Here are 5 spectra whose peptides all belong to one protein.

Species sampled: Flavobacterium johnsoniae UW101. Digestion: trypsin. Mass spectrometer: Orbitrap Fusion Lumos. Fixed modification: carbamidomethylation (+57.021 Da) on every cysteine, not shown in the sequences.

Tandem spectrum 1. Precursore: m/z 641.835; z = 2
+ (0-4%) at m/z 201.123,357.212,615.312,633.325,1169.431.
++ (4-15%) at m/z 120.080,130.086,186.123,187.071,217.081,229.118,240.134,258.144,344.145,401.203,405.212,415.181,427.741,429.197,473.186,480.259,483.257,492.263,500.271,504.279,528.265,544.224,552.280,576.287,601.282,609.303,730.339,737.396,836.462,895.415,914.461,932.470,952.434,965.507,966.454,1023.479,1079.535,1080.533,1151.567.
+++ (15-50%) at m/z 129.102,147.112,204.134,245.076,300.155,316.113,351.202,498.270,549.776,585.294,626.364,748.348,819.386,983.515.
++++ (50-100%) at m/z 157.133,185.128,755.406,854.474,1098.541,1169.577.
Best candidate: IADEVEKFFGK (almost certain, 99%)
Ion assignments: y1 = 147.11; y2 = 204.13; y3 = 351.20; y4 = 498.27; y5 = 626.36; y6 = 755.41; y7 = 854.47; y7++ = 427.74; y8 = 983.52; y8++ = 492.26; y9 = 1098.54; y9++ = 549.78; y10 = 1169.58; y10++ = 585.29; b2 = 185.13; b3 = 300.16; b4 = 429.20; b5 = 528.27; b8 = 932.47; b9 = 1079.54; y1-H2O = 129.10; y1-NH3 = 130.09; y2-H2O = 186.12; y4-H2O = 480.26; y6-H2O = 737.40; y7-H2O = 836.46; y8-H2O = 965.51; y8-H2O++ = 483.26; y9-H2O = 1080.53; y10-H2O = 1151.57; y10-H2O++ = 576.29; b8-H2O = 914.46; a2 = 157.13; a4 = 401.20; a5 = 500.27; prec-NH3++ = 633.33; int(AD) = 187.07; int(EV-CO) = 201.12; int(DE-CO) = 217.08; int(EV) = 229.12; int(EK-H2O) = 240.13; int(DE) = 245.08; int(EK) = 258.14; int(ADE) = 316.11; int(DEV) = 344.15; int(VEK) = 357.21; int(EKF) = 405.21; int(ADEV) = 415.18; int(DEVE) = 473.19; int(VEKF) = 504.28; int(EKFF) = 552.28; F immonium = 120.08

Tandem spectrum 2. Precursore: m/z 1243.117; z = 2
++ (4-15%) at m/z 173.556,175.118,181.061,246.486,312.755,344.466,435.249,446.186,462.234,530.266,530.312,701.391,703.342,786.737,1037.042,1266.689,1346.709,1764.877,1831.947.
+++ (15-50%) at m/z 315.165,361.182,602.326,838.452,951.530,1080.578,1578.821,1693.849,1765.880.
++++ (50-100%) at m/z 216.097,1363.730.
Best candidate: SQVFSTAADSQPSVEIHVLQGER (almost certain, 99%)
Ion assignments: y1 = 175.12; y3 = 361.18; y5 = 602.33; y6 = 701.39; y7 = 838.45; y8 = 951.53; y9 = 1080.58; y11 = 1266.69; y12 = 1363.73; y14 = 1578.82; y15 = 1693.85; y16 = 1764.88; b2 = 216.10; b3 = 315.17; b4 = 462.23; y12-NH3 = 1346.71; b7-H2O = 703.34

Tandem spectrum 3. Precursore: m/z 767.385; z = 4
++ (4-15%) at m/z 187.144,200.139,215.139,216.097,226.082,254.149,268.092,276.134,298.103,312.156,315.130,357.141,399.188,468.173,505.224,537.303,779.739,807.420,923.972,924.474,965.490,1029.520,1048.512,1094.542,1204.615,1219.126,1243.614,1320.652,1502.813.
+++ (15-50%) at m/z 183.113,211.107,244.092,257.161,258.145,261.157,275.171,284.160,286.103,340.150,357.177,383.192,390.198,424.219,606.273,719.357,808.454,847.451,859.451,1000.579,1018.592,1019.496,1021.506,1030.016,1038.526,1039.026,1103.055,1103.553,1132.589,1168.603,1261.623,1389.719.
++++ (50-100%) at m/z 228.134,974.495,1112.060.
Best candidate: LNEADSTIFQTESQLKELGDKLTDDQK (almost certain, 99%)
Ion assignments: y2 = 275.17; y3 = 390.20; y4 = 505.22; y5 = 606.27; y6 = 719.36; y7 = 847.45; y9 = 1019.50; y10 = 1132.59; y11 = 1261.62; y12 = 1389.72; y13 = 1502.81; y15++ = 859.45; y16++ = 923.97; y17++ = 974.50; y18++ = 1038.53; y19++ = 1112.06; y20++ = 1168.60; y21++ = 1219.13; b2 = 228.13; b3 = 357.18; y2-H2O = 257.16; y2-NH3 = 258.15; y11-H2O = 1243.61; y14-NH3++ = 807.42; y17-H2O++ = 965.49; y18-H2O++ = 1029.52; y18-NH3++ = 1030.02; y19-H2O++ = 1103.06; y19-NH3++ = 1103.55; b2-NH3 = 211.11; b3-NH3 = 340.15; a2 = 200.14; int(TI-CO) = 187.14; int(TI) = 215.14; int(SQ) = 216.10; int(NE-H2O) = 226.08; int(NE) = 244.09; int(FQ) = 276.13; int(NEA) = 315.13; y16++ isotope = 924.47; y18++ isotope = 1039.03

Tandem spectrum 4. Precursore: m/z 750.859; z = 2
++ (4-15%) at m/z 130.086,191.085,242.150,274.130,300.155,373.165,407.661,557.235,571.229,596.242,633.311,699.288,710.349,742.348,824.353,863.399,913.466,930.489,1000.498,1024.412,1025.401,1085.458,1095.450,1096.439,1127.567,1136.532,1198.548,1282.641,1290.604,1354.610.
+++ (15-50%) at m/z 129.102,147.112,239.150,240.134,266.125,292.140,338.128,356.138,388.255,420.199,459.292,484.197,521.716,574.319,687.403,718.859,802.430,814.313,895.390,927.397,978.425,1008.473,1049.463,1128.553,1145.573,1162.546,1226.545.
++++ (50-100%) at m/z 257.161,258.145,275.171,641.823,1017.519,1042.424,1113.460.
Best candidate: M(ox)AHQSQDLDAIQK (almost certain, 98%)
Ion assignments: y1 = 147.11; y2 = 275.17; y3 = 388.26; y4 = 459.29; y5 = 574.32; y6 = 687.40; y7 = 802.43; y8 = 930.49; y9 = 1017.52; y10 = 1145.57; y11 = 1282.64; y11++ = 641.82; b3 = 356.14; b4 = 484.20; b5 = 571.23; b6 = 699.29; b7 = 814.31; b7++ = 407.66; b8 = 927.40; b9 = 1042.42; b9++ = 521.72; b10 = 1113.46; b10++ = 557.24; b11 = 1226.55; b12 = 1354.61; y1-H2O = 129.10; y1-NH3 = 130.09; y2-H2O = 257.16; y2-NH3 = 258.15; y8-NH3 = 913.47; y9-NH3 = 1000.50; y10-H2O = 1127.57; y10-NH3 = 1128.55; y11-NH3++ = 633.31; b3-CH4SO = 292.14; b3-H2O = 338.13; b4-CH4SO = 420.20; b8-CH4SO = 863.40; b9-CH4SO = 978.43; b9-H2O = 1024.41; b9-NH3 = 1025.40; b10-CH4SO = 1049.46; b10-H2O = 1095.45; b10-NH3 = 1096.44; b11-CH4SO = 1162.55; b12-CH4SO = 1290.60; a2 = 191.09; a11 = 1198.55; prec-CH4SO++ = 718.86; prec-NH3++ = 742.35; int(IQ) = 242.15; int(HQ) = 266.13; int(LDA) = 300.16

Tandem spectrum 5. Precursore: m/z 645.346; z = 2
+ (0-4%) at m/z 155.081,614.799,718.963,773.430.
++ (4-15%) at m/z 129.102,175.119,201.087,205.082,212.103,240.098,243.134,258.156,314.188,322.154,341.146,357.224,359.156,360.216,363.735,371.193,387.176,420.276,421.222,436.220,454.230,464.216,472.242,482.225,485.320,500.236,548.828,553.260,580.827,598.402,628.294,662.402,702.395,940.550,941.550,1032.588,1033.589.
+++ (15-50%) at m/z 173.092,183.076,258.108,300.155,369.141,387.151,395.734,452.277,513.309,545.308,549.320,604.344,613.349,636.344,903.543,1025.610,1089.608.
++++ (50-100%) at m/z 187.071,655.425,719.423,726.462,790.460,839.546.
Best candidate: EAGEIAGLKVM(ox)R (almost certain, 99%)
Ion assignments: y1 = 175.12; y2 = 322.15; y3 = 421.22; y4 = 549.32; y5 = 662.40; y6 = 719.42; y6++ = 360.22; y7 = 790.46; y7++ = 395.73; y8 = 903.54; y8++ = 452.28; y9 = 1032.59; y10 = 1089.61; y10++ = 545.31; y11++ = 580.83; b2 = 201.09; b3 = 258.11; b4 = 387.15; b5 = 500.24; b7 = 628.29; y2-CH4SO = 258.16; y3-CH4SO = 357.22; y4-CH4SO = 485.32; y5-CH4SO = 598.40; y6-CH4SO = 655.43; y6-NH3 = 702.40; y7-CH4SO = 726.46; y7-NH3 = 773.43; y7-CH4SO++ = 363.74; y8-CH4SO = 839.55; y8-CH4SO++ = 420.28; y10-CH4SO = 1025.61; y10-CH4SO++ = 513.31; y11-CH4SO++ = 548.83; b2-H2O = 183.08; b3-H2O = 240.10; b4-H2O = 369.14; b5-H2O = 482.23; b6-H2O = 553.26; a2 = 173.09; a4 = 359.16; a5 = 472.24; prec-CH4SO++ = 613.35; prec-H2O++ = 636.34; int(GE) = 187.07; int(EI) = 243.13; int(GEI) = 300.16; int(AGEI) = 371.19

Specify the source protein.
Chaperone protein DnaK (dnaK, A5FGL1).

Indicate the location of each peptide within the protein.
EAGEIAGLKVMR (154-165), IADEVEKFFGK (343-353), SQVFSTAADSQPSVEIHVLQGER (417-439), LNEADSTIFQTESQLKELGDKLTDDQK (530-556), MAHQSQDLDAIQK (568-580).

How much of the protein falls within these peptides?
The peptides cover 86 of the 627 residues, i.e. 14%.